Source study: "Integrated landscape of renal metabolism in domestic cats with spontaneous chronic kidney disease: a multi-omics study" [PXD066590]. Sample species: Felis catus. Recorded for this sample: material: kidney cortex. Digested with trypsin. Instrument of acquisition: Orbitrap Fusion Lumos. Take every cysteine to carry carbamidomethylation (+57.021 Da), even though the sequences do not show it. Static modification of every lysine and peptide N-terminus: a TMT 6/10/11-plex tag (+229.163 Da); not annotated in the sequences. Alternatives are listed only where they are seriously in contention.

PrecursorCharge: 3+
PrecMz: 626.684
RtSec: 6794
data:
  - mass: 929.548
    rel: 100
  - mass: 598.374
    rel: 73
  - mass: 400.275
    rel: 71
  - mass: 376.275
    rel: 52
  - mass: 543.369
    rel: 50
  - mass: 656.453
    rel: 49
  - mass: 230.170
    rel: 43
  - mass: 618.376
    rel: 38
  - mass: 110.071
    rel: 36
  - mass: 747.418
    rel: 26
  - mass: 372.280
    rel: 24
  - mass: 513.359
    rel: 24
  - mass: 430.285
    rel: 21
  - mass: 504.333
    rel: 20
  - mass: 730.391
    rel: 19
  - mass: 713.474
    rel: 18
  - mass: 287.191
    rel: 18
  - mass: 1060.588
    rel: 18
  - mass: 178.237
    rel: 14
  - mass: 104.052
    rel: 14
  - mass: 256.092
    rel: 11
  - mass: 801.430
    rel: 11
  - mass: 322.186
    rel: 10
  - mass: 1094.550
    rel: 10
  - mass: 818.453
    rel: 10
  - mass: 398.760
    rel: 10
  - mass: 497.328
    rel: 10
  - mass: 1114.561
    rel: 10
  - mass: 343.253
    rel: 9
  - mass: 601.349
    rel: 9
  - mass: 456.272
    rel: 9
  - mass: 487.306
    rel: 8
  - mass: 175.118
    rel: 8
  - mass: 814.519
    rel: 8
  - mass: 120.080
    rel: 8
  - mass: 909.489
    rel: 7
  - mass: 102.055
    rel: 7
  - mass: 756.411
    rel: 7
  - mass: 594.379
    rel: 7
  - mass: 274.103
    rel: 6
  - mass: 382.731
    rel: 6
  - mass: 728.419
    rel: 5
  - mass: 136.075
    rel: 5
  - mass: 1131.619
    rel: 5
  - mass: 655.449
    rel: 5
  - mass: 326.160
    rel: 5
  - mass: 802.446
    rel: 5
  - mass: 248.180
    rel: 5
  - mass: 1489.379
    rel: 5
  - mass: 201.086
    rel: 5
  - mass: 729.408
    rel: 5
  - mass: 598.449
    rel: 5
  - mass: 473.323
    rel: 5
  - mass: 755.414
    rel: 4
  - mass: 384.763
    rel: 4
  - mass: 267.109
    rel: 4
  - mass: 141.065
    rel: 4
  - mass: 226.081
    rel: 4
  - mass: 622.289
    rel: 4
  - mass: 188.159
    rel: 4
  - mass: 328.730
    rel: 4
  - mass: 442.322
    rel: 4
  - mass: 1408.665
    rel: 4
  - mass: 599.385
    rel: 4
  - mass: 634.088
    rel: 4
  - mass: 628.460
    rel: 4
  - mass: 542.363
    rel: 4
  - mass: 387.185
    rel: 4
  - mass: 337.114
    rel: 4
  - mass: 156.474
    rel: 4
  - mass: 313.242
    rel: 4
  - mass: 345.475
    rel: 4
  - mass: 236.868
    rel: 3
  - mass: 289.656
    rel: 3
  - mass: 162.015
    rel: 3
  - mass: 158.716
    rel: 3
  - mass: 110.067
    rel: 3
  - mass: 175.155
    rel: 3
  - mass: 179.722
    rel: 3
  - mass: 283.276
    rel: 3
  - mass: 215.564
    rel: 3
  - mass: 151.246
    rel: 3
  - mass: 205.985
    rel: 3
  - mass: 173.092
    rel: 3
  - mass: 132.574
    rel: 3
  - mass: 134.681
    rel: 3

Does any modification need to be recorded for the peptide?
No, none.

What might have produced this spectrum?
SLLLGTDMAENQK
Certainty: 99%
Competing matches: nothing close

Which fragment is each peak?
y1 376.275
y2 504.333
y3 618.376
y4 747.418
y5 818.453
b2 430.285
b3 543.369
b4 656.453
b5 713.474
b6 814.519
b7 929.548
b8 1060.588
b9 1131.619
y2-NH3 487.306
y3-NH3 601.349
y4-H2O 729.408
y4-NH3 730.391
y5-NH3 801.430
a4 628.460
internal-AE-CO 173.092
internal-AE 201.086
internal-GTD-H2O 256.092
internal-GTD 274.103
internal-LGTD 387.185
immonium E 102.055
immonium M 104.052
intact tag 230.170

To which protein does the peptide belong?
Pyridine nucleotide-disulfide oxidoreductase domain-containing protein 2 (PYROXD2, A0ABI7YAR8), residues 134 to 146.

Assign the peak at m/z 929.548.
At m/z 929.548 the ion is b7, which denotes the first 7 residues (SLLLGTD), charge 1+.

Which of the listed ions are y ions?
y1, y2, y3, y4 and y5.

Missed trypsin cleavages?
No missed cleavages.